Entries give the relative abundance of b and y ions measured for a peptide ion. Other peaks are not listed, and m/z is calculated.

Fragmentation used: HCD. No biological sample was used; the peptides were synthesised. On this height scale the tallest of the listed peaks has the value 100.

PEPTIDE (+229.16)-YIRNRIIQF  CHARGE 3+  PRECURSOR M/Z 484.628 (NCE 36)
166.0863	100 = y1
294.1448	10 = y2
331.7130	30 = b3++
388.7345	13 = b4++
466.7850	50 = b5++
506.3176	27 = b2
523.3270	30 = b6++
530.3247	10 = y8++
579.8691	77 = b7++
643.8984	13 = b8++
790.4570	23 = y6

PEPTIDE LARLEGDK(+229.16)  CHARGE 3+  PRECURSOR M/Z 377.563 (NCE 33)
185.1284	3 = b2
246.1550	2 = y2++
341.2296	7 = b3
376.2757	27 = y1
378.2060	13 = b7++
454.3136	2 = b4
473.7796	14 = y6++
491.3027	7 = y2
509.2982	100 = y7++
548.3242	16 = y3
583.3562	4 = b5
640.3777	3 = b6
677.3668	4 = y4
790.4508	2 = y5

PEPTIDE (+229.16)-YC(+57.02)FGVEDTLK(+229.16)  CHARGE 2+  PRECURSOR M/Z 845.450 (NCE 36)
376.2757	78 = y1
393.2336	55 = b1
489.3598	28 = y2
553.2642	56 = b2
590.4075	100 = y3
700.3326	28 = b3
705.4344	29 = y4
757.3541	38 = b4
834.4770	39 = y5
856.4225	35 = b5
933.5454	12 = y6
985.4651	30 = b6
990.5669	41 = y7
1100.4921	92 = b7
1137.6353	33 = y8
1201.5397	26 = b8
1297.6660	38 = y9
1314.6238	21 = b9

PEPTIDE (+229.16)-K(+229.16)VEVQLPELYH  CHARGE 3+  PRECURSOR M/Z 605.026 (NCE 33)
156.0768	100 = y1
294.2177	2 = b1++
319.1401	22 = y2
343.7519	2 = b2++
408.2732	14 = b3++
432.2242	3 = y3
457.8074	8 = b4++
521.8367	63 = b5++
578.3787	87 = b6++
587.4281	2 = b1
626.9051	7 = b7++
658.3195	6 = y5
686.4965	1 = b2
691.4264	98 = b8++
747.9684	27 = b9++
815.5391	4 = b3
829.5001	8 = b10++
914.6075	3 = b4
1042.6661	9 = b5
1155.7501	11 = b6

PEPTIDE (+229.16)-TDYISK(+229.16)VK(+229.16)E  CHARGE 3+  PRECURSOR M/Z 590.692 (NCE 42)
331.2179	18 = b1
446.2448	100 = b2
481.3260	5 = y4++
505.3183	38 = y2
524.8420	16 = y5++
581.3840	7 = y6++
583.8447	17 = b6++
604.3867	27 = y3
609.3082	39 = b3
633.3789	8 = b7++
662.9156	33 = y7++
720.4291	13 = y8++
722.3922	24 = b4
809.4243	12 = b5
961.6447	3 = y4
1048.6766	11 = y5
1161.7607	3 = y6
1166.6821	5 = b6
1265.7506	2 = b7